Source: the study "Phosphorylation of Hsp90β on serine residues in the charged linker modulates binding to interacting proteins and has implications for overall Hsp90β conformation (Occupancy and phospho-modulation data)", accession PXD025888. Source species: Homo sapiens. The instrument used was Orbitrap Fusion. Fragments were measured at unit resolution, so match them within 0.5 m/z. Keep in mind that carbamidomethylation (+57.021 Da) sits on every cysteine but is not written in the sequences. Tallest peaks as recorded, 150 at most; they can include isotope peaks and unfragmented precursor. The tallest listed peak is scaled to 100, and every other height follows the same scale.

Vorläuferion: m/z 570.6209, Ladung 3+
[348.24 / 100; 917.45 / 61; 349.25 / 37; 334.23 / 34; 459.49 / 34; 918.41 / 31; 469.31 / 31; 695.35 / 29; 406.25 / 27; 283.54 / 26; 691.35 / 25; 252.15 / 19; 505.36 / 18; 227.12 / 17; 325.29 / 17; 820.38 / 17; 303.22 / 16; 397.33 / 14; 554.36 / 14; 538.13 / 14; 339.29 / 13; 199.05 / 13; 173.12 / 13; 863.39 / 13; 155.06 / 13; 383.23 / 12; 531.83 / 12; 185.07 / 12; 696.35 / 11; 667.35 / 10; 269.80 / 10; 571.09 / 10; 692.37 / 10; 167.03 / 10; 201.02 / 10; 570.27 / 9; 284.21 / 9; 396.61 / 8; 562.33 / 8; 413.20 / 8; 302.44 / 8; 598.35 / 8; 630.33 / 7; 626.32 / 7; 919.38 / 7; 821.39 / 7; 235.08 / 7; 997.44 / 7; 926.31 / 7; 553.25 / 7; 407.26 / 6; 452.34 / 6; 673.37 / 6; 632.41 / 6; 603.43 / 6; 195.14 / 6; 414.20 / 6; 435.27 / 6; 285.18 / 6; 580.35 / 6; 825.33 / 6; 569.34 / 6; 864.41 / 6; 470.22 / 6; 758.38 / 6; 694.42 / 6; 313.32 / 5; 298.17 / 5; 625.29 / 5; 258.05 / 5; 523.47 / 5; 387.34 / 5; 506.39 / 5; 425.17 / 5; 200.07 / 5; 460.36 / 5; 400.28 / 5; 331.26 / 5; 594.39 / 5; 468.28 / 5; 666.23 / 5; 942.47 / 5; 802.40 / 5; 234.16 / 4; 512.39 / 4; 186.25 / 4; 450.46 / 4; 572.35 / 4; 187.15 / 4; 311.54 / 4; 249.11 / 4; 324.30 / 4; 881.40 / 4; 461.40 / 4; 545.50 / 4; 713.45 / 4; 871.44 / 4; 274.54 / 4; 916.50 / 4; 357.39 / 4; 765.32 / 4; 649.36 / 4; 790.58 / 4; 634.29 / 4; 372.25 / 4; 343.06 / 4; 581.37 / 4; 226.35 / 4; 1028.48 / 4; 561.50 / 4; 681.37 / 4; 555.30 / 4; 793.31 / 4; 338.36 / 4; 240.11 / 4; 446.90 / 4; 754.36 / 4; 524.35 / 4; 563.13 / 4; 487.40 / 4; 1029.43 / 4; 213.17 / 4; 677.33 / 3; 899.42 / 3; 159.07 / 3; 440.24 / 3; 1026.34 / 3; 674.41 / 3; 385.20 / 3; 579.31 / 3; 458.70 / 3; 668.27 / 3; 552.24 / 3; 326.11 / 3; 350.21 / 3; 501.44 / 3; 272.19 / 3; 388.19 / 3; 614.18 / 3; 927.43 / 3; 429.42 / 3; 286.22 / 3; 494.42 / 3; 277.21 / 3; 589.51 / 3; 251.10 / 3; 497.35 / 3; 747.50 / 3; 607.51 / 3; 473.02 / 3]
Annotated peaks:
- y1, 155.06
- y2, 252.15
- y3, 349.25
- y4, 406.25
- y5, 505.36
- y6, 634.29
- y7, 691.35
- y8, 820.38
- y9, 917.45
- y9^2+, 459.49
- b2, 303.22
- b3, 400.28
- b6, 793.31
- b3-NH3, 383.23
- b4-H3PO4, 469.31
- b6-H3PO4, 695.35
- b6-H3PO4^2+, 348.24
- b10-H3PO4^2+, 554.36
- a3, 372.25
- b7-H3PO4^2+ or b10-H2O^3+, 396.61
- prec-H3PO4^3+, 538.13
- y3 13C, 350.21
- y4 13C, 407.26
- b4-H3PO4 13C, 470.22
- y5 13C, 506.39
- y7 13C, 692.37
- b6-H3PO4 13C, 696.35
- y8 13C, 821.39
- y9 13C, 918.41
ID: R[Label:13C(6)15N(4)]K[Label:13C(6)15N(2)]PS[Phospho]PEPEGEVGPPK[Label:13C(6)15N(2)]
Estimated confidence: almost certain
Modified residues: a heavy SILAC label on R1, a heavy SILAC label on K2, phosphorylation on S4 and a heavy SILAC label on K15
Chemical formula: C52[13C]18H115N12[15N]8O26P
Calculated mass: 1708.8396 Da
Precursor mass error: +0.8 ppm
Cleavages seen: 11 of 14
Source protein: Interferon regulatory factor 2-binding protein 2 (IRF2BP2, Q7Z5L9)
Residues: 357-371
Organism: Homo sapiens
Stretches of unproven order: R1-K2, S4-E6